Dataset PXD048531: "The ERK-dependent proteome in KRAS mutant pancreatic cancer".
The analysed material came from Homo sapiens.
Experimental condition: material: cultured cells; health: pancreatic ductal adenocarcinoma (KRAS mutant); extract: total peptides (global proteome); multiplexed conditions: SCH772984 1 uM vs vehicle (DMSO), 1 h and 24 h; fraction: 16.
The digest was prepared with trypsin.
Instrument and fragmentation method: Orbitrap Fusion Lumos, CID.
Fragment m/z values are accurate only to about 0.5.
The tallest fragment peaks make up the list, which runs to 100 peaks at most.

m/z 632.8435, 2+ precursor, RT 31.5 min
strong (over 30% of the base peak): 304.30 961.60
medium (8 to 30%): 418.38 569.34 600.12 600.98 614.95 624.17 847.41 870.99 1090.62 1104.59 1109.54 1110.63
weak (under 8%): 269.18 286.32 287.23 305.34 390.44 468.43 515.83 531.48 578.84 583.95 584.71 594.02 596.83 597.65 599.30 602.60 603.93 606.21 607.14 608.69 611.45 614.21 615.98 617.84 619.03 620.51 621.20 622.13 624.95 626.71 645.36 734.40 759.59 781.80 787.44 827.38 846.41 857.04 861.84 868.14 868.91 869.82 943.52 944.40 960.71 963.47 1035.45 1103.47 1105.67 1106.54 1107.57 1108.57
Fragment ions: 304.30 [y2] | 390.44 [a1] | 418.38 [b1] | 531.48 [b2] | 624.17 [precursor-H2O(2+)] | 645.36 [b3] | 734.40 [y6] | 759.59 [b4] | 847.41 [y7] | 961.60 [b6] | 1090.62 [b7]
Suggested sequence: (tmtpro)-LLNNSDER
Confidence: near certain
Chemical formula: C46[13C]7H90N14[15N]2O19 | Theoretical neutral mass: 1263.6744 Da | Error: -1.5 ppm | Intensity explained: 50% | Bonds covered: 6 of 7 | Taxon: Homo sapiens | Precursor neutral mass: 1263.672 Da | Stretches of unproven order: S5-D6